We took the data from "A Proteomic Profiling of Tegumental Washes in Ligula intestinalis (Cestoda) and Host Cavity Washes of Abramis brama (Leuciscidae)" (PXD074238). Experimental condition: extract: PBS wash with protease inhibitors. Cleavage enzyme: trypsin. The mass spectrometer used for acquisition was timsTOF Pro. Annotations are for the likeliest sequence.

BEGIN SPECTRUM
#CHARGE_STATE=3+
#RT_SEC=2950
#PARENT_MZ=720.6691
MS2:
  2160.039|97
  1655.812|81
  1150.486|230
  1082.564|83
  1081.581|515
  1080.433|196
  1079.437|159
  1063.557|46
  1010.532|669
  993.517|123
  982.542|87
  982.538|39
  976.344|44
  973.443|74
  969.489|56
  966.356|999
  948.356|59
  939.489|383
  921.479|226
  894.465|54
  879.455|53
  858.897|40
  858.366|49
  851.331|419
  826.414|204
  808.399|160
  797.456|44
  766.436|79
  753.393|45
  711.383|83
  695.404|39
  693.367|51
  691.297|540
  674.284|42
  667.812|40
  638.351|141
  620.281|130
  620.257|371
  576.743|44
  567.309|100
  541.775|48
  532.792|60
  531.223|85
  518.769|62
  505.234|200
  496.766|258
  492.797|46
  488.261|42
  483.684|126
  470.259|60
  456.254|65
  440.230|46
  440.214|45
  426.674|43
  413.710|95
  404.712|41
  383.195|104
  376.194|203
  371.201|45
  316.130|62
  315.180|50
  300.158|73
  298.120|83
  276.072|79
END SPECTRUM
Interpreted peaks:
m/z 376.194: y(3)
m/z 505.234: y(4)
m/z 620.257: y(5)
m/z 691.297: y(6)
m/z 851.331: y(7)
m/z 966.356: y(8)
m/z 483.684: y(8) 2+
m/z 1079.437: y(9)
m/z 1150.486: y(10)
m/z 667.812: y(12) 2+
m/z 858.897: y(16) 2+
m/z 316.130: b(2)
m/z 711.383: b(6)
m/z 826.414: b(7)
m/z 413.710: b(7) 2+
m/z 939.489: b(8)
m/z 470.259: b(8) 2+
m/z 1010.532: b(9)
m/z 1081.581: b(10)
m/z 674.284: y(6)-NH3
m/z 948.356: y(8)-H2O
m/z 531.223: y(9)-H2O 2+
m/z 298.120: b(2)-H2O
m/z 693.367: b(6)-H2O
m/z 808.399: b(7)-H2O
m/z 921.479: b(8)-H2O
m/z 993.517: b(9)-NH3
m/z 496.766: b(9)-H2O 2+
m/z 1063.557: b(10)-H2O
m/z 982.538: a(9)
m/z 300.158: DLA internal
m/z 315.180: WK internal
m/z 383.195: PAVD internal
m/z 1080.433: y(9) 13C
Proposed sequence: EWKPAVDLAAIDC[+57.0215]AN[+0.9840]ESNR - 0.99
Modified residues: carbamidomethylation on C13 and deamidation on N15; Precursor error: -4.6 ppm; Intensity explained: 78%; Backbone bonds with an ion: 13 of 18; Residues the ladder does not order: E1-W2, P4-V6, S17-R19